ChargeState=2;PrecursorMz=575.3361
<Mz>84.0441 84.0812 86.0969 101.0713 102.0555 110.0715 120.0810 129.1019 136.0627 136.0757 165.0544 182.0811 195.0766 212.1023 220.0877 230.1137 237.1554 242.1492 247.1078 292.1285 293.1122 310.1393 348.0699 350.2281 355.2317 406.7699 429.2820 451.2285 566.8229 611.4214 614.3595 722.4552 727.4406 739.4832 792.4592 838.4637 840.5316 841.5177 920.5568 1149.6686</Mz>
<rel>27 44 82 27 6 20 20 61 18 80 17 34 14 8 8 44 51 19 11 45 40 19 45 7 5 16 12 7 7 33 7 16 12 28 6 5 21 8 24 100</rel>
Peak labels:
| m/z | ion |
|---|---|
| 182.0811 | y1 +Y |
| 310.1393 | y2 +Q |
| 792.4592 | y6 |
| 920.5568 | y7 +K |
| 230.1137 | b2 +TQ |
| 614.3595 | b5 +KKQ |
| 727.4406 | b6 +L |
| 840.5316 | b7 +L |
| 292.1285 | y2-H2O |
| 293.1122 | y2-NH3 |
| 212.1023 | b2-H2O |
| 566.8229 | precursor-NH3(2+) |
| 1149.6686 | precursor |
| 355.2317 | internal QLL |
| 84.0441 | immonium Q-NH3 |
| 84.0812 | immonium K-NH3 |
| 86.0969 | immonium L/I |
| 101.0713 | immonium Q |
| 136.0757 | immonium Y |
Suggested sequence: TQKKQLLQY 99%
Mods: none | Cleavages seen: 6 of 8 | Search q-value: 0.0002 | Precursor neutral mass: 1148.658 Da | Stretches of unproven order: T1-Q2, K4-Q5

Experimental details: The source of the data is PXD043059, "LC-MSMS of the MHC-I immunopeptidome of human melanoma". organism=Homo sapiens. Recorded for this sample: extract: MHC class I immunoprecipitated peptides. Peptides analyzed as is, no protease digest. Mass spectrometer: orbitrap.